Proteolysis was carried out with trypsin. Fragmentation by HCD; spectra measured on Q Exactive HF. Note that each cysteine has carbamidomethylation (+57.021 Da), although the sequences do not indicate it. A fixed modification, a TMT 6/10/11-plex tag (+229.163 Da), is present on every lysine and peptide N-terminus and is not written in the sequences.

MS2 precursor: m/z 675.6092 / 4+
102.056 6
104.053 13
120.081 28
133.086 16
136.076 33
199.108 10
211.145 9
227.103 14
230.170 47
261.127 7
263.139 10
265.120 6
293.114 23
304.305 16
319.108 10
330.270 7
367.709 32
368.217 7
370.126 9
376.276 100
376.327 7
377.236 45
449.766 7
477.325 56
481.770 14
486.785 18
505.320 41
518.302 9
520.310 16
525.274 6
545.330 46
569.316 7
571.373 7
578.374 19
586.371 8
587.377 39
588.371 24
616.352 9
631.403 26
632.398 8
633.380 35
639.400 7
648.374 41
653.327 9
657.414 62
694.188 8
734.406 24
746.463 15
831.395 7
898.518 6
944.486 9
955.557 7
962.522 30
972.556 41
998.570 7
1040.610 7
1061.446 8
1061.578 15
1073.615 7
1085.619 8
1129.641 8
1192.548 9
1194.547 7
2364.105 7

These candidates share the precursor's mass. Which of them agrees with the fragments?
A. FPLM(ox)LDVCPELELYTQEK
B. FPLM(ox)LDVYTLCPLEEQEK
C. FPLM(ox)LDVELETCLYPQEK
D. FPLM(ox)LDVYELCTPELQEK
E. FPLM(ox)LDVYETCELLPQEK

It is D, FPLM(ox)LDVYELCTPELQEK.

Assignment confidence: 99%
Peak assignments: 102.056 = Imm-E; 104.053 = Imm-M; 120.081 = Imm-F; 136.076 = Imm-Y; 199.108 = int(TP); 211.145 = int(PL); 227.103 = int(PE); 230.170 = intact tag; 261.127 = int(LM(ox)); 263.139 = int(VY); 265.120 = int(YE-CO); 293.114 = int(YE); 376.276 = y1; 377.236 = b1; 486.785 = y6²⁺; 505.320 = y2; 587.377 = b3; 616.352 = y3-NH3; 633.380 = y3; 734.406 = b4; 746.463 = y4; 962.522 = b6; 972.556 = y6; 1061.578 = b7; 1073.615 = y7